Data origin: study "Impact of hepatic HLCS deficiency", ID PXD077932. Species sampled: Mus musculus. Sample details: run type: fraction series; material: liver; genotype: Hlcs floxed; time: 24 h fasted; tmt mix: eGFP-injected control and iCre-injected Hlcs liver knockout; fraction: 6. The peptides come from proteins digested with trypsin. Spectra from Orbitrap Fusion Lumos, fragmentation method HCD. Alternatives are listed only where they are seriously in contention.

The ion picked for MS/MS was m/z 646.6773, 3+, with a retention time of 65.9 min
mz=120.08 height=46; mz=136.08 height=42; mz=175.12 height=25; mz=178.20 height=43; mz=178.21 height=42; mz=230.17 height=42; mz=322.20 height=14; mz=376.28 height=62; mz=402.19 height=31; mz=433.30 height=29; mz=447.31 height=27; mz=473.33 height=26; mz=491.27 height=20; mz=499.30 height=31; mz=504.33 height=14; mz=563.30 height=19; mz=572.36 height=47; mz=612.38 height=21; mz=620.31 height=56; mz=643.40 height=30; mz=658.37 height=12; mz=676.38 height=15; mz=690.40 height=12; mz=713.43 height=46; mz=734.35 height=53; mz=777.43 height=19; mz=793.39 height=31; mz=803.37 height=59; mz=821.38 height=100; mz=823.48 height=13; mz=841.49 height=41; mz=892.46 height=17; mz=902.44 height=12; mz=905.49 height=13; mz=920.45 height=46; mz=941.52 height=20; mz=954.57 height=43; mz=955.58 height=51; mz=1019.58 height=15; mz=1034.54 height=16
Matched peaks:
- y1, 175.12
- y4, 563.30
- y5, 676.38
- y6, 777.43
- y7, 905.49
- b3, 491.27
- b4, 620.31
- b5, 734.35
- b6, 821.38
- b7, 920.45
- y4-CH4SO, 499.30
- y5-CH4SO, 612.38
- y6-CH4SO, 713.43
- y7-CH4SO, 841.49
- y8-CH4SO, 954.57
- b6-H2O, 803.37
- b7-H2O, 902.44
- a6, 793.39
- a7, 892.46
- intact tag, 230.17
- y8-CH4SO 13C, 955.58
Sequence: (+229.16)-SSSENSVLQTLLQM(+15.99)R
P(correct): 99%
Lower-ranked matches: none
Modifications: a TMT 6/10/11-plex tag on the N-terminus and oxidation on M14; Molecular formula: C77[13C]4H141N22[15N]O29S; Theoretical neutral mass: 1937.0091 Da; Mass error: +0.5 ppm; Bond coverage: 10 of 14; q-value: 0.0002; From protein: Small ribosomal subunit protein mS35 (Mrps35, Q8BJZ4); Precursor neutral mass: 1937.010 Da; Order not fixed by the main ion series: S1-S3, L12-M14